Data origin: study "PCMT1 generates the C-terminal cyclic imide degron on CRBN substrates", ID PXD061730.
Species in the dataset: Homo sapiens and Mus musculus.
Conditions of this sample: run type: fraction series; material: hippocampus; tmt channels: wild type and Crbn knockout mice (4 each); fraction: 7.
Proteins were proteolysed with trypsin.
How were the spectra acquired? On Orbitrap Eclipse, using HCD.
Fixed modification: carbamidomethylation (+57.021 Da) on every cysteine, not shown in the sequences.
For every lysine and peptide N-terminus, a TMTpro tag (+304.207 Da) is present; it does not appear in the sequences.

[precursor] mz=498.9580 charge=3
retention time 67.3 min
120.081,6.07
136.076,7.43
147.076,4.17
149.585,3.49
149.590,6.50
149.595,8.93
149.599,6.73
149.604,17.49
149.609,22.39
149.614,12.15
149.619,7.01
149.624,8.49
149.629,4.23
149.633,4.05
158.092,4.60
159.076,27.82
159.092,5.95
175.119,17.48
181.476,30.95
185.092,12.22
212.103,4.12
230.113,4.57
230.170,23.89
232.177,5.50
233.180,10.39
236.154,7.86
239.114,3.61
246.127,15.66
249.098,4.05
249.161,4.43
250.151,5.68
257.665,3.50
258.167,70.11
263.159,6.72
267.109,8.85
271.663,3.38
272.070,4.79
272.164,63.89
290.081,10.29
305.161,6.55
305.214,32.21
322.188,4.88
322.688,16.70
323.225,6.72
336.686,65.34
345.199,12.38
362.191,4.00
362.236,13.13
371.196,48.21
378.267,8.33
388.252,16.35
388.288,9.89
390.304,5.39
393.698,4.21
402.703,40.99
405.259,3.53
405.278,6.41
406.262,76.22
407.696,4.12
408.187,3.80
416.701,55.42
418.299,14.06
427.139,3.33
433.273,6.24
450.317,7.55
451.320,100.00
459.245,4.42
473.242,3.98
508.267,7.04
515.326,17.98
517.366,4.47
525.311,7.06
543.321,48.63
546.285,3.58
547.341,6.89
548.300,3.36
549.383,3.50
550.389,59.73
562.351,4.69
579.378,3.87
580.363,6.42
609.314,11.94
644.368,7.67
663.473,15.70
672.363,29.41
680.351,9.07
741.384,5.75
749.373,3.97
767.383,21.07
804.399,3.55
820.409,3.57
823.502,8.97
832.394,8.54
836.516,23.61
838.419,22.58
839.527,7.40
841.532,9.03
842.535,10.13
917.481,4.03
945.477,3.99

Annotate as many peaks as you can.
451.32 = y1 +K, 550.39 = y2 +V, 663.47 = y3 +L, 823.50 = y4 +C, 406.26 = b1 +T, 543.32 = b2 +H, 272.16 = b2^2, 672.36 = b3 +E, 336.69 = b3^2, 832.39 = b4 +C, 416.70 = b4^2, 945.48 = b5 +L, 473.24 = b5^2, 525.31 = b2-H2O, 263.16 = b2-H2O^2, 407.70 = b4-H2O^2, 378.27 = a1, 515.33 = a2, 644.37 = a3, 804.40 = a4, 917.48 = a5, 239.11 = int HE-CO, 249.10 = int HE-H2O, 267.11 = int HE, 272.07 = int EC-H2O, 290.08 = int EC, 427.14 = int HEC, 305.21 = intact tag

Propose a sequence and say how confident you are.
1. THECLVK [0.99]